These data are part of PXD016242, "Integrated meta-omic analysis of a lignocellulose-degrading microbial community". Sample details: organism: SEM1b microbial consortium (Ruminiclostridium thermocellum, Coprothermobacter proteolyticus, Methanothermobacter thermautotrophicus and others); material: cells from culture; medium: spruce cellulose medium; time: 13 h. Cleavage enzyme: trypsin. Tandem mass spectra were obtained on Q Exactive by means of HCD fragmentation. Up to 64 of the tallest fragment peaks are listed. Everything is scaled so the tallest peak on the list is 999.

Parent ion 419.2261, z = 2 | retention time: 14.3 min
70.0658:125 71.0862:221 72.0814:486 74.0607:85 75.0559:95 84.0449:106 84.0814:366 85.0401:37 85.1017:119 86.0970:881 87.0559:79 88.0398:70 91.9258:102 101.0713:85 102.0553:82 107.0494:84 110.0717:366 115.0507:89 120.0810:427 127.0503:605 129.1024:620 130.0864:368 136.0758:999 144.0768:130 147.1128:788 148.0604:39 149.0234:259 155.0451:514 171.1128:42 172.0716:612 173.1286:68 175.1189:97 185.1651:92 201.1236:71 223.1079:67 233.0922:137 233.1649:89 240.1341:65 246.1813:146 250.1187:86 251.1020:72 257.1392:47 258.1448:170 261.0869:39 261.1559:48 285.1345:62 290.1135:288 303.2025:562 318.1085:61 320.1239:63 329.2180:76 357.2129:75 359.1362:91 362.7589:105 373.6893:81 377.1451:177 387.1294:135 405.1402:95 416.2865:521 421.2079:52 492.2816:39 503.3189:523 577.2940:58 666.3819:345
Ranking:
1. GNYSLGVK | secure, 99%
PTMs: none; Intensity explained: 66%; Backbone bonds with an ion: 6 of 7; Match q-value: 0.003; Protein: Large ribosomal subunit protein uL5 (rplE, A3DJI4); Organism: Acetivibrio thermocellus
Explained peaks: imm V 72.0814 | imm K-NH3 84.0814 | imm L/I 86.0970 | imm N 87.0559 | y1-H2O 129.1024 | y1-NH3 130.0864 | imm Y 136.0758 | a2 144.0768 | y1 147.1128 | b2-NH3 155.0451 | int LG 171.1128 | b2 172.0716 | int SL-CO 173.1286 | int SL 201.1236 | int YS-CO 223.1079 | int YS-H2O 233.0922 | int SLG-H2O 240.1341 | y2 246.1813 | int YS 251.1020 | int SLG 258.1448 | y3 303.2025 | b3-NH3 318.1085 | int SLGV 357.2129 | b4-NH3 405.1402 | y4 416.2865 | int YSLG 421.2079 | y5 503.3189 | y6 666.3819